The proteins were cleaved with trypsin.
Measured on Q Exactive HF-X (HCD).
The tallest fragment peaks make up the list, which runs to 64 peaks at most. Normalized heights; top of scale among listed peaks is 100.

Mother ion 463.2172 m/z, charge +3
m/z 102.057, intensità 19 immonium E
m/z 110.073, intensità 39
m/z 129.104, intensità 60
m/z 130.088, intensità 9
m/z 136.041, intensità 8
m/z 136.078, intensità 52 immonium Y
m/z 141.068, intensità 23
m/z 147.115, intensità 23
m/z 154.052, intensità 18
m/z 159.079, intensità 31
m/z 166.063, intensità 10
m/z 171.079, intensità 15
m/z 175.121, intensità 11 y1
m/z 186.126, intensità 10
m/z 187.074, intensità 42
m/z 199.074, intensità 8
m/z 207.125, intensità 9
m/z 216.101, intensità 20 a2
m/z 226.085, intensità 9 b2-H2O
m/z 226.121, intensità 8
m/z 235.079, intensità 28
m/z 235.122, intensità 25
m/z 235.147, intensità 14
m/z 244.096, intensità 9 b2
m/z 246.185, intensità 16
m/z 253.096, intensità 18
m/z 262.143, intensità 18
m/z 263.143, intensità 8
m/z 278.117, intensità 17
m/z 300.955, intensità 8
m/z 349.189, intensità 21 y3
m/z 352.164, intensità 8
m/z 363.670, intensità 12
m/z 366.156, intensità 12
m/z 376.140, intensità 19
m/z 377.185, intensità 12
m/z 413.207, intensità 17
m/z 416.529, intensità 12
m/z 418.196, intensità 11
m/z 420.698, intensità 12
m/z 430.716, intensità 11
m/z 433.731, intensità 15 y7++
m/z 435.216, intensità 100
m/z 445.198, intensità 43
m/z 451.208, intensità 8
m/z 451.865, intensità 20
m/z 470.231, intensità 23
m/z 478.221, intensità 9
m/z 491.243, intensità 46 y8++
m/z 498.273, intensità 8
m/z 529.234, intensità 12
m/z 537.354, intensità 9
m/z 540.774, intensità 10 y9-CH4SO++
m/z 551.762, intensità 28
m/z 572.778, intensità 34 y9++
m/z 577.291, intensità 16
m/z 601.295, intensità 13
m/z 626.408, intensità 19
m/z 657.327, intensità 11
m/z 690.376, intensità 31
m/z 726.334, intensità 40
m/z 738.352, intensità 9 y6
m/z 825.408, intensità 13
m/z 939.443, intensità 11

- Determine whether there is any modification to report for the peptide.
  Yes. Mods: oxidation on M7.

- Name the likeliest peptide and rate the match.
  #1 NEYDKEM(ox)LSSR, 0.99

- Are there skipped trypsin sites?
  The count is 1, after K5.

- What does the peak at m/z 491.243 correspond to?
  Ion: y8++. m/z: 491.243. Corresponds to the last 8 residues (DKEMLSSR), charge 2+.

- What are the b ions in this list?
  b2.